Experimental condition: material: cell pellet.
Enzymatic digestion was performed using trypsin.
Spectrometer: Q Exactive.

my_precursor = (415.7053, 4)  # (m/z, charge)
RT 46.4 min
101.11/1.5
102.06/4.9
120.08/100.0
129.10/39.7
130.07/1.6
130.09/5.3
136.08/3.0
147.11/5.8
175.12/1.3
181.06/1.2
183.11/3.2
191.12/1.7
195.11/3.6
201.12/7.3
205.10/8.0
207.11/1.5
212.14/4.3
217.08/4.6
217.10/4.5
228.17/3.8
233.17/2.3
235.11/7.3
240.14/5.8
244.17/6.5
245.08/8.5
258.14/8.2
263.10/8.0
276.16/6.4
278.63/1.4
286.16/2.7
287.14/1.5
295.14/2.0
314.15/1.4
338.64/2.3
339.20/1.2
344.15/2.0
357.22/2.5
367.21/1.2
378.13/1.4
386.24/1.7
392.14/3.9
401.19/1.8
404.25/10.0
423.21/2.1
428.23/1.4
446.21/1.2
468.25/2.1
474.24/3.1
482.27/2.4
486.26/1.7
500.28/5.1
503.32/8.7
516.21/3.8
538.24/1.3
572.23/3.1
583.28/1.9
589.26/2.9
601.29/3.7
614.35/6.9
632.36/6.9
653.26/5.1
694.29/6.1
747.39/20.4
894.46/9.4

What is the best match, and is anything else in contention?
M(+15.99)KFDDLFDEVKEK - 0.99

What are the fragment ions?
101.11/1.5 imm(K)
102.06/4.9 imm(E)
120.08/100.0 imm(F)
129.10/39.7 y1-H2O
130.07/1.6 ?
130.09/5.3 y1-NH3
136.08/3.0 ?
147.11/5.8 y1
175.12/1.3 ?
181.06/1.2 ?
183.11/3.2 ?
191.12/1.7 ?
195.11/3.6 ?
201.12/7.3 ?
205.10/8.0 ?
207.11/1.5 ?
212.14/4.3 b2-CH4SO
217.08/4.6 ?
217.10/4.5 ?
228.17/3.8 int VK
233.17/2.3 ?
235.11/7.3 int FD-CO
240.14/5.8 ?
244.17/6.5 ?
245.08/8.5 int DE
258.14/8.2 y2-H2O
263.10/8.0 int FD
276.16/6.4 y2
278.63/1.4 ?
286.16/2.7 ?
287.14/1.5 ?
295.14/2.0 ?
314.15/1.4 ?
338.64/2.3 ?
339.20/1.2 int EVK-H2O
344.15/2.0 int DDL
357.22/2.5 int EVK
367.21/1.2 ?
378.13/1.4 int FDD
386.24/1.7 y3-H2O
392.14/3.9 int FDE
401.19/1.8 ?
404.25/10.0 y3
423.21/2.1 b3
428.23/1.4 ?
446.21/1.2 ?
468.25/2.1 ?
474.24/3.1 ?
482.27/2.4 ?
486.26/1.7 int EVKE
500.28/5.1 ?
503.32/8.7 y4
516.21/3.8 ?
538.24/1.3 b4
572.23/3.1 ?
583.28/1.9 ?
589.26/2.9 b5-CH4SO
601.29/3.7 ?
614.35/6.9 y5-H2O
632.36/6.9 y5
653.26/5.1 b5
694.29/6.1 ?
747.39/20.4 y6
894.46/9.4 y7

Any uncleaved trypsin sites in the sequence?
Yes, 2; the enzyme did not cut after K2 and K11.

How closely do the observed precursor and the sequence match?
Expected m/z 415.7038; deviation +3.6 ppm.